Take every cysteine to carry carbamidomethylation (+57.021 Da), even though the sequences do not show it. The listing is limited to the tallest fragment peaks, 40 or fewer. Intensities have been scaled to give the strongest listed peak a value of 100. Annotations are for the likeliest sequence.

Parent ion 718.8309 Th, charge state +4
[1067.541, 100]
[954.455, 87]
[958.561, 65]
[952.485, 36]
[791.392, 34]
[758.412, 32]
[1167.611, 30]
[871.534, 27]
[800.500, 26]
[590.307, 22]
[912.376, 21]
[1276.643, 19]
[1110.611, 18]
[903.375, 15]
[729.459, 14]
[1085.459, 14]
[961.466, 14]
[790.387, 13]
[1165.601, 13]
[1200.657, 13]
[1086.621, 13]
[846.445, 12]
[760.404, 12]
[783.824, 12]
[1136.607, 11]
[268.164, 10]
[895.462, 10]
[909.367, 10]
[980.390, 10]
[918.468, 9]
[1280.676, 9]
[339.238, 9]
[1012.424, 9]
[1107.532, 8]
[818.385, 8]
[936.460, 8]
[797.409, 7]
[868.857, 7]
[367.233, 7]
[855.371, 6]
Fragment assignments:
- 590.307: y6
- 760.404: y8
- 783.824: b14^2
- 868.857: b16-H2O^2
- 909.367: b7
- 912.376: b17-H2O^2
- 918.468: y10
- 980.390: b8
- 1012.424: b19-H2O^2
- 1085.459: b21^2
Likeliest peptide: REESEYDAFGTGHSSTSISAGLGMAVGR - 90%
Mods: none; Formula: C119H186N36O45S; Theoretical neutral mass: 2871.3093 Da; Explained intensity: 16%; Cleavages seen: 7 of 27; Residues the ladder does not order: R1-D7, F9-S14, S15-I18, S19-A20, G23-R28
Probably co-isolated: AYNQSAATLNLLR/2 at m/z 717.89, with y6 729.459, y7 800.500, y8 871.534, y9 958.561, y10 1086.621, y11 1200.657

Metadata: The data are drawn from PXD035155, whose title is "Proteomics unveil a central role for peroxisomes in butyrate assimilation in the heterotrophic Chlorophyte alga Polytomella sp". The analysed material came from Polytomella sp. SAG 198.80. The protease used was trypsin. Acquisition was done on Q Exactive HF.